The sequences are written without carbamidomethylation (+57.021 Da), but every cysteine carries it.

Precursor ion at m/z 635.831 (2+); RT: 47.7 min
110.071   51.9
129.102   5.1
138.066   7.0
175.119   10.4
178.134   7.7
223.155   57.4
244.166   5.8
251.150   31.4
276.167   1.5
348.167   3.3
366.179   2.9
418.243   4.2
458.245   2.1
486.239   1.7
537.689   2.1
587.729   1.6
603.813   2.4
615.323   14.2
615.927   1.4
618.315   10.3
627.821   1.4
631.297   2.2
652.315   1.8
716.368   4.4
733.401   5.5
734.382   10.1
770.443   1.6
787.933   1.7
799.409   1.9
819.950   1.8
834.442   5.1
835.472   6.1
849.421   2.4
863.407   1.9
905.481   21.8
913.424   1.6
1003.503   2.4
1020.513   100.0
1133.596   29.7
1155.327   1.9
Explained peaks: 110.071 is immonium H, 175.119 is y1, 223.155 is a2, 251.150 is b2, 276.167 is y2, 348.167 is b3-H2O, 366.179 is b3, 458.245 is internal NVMI, 652.315 is b6, 716.368 is y6-NH3, 733.401 is y6, 834.442 is y7, 905.481 is y8, 1003.503 is y9-NH3, 1020.513 is y9, 1133.596 is y10
Peptide candidates:
#1 HIDATNVMITR - 99%
Monoisotopic mass: 1269.6500 Da
Explained intensity: 77%
Protein: Cytosol aminopeptidase (S-Lap2, Q9VSM7)
Location: 505-515
Taxon: Drosophila melanogaster
Precursor neutral mass: 1269.647 Da
Order not shown by the fragments: V7-I9

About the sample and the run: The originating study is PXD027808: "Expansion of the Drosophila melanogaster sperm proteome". organism=Drosophila melanogaster. Sample conditions: strain: w1118; material: sperm from seminal vesicles; time: 7 days old; medium: cornmeal medium. Digested with trypsin. Instrument for these spectra: Q Exactive.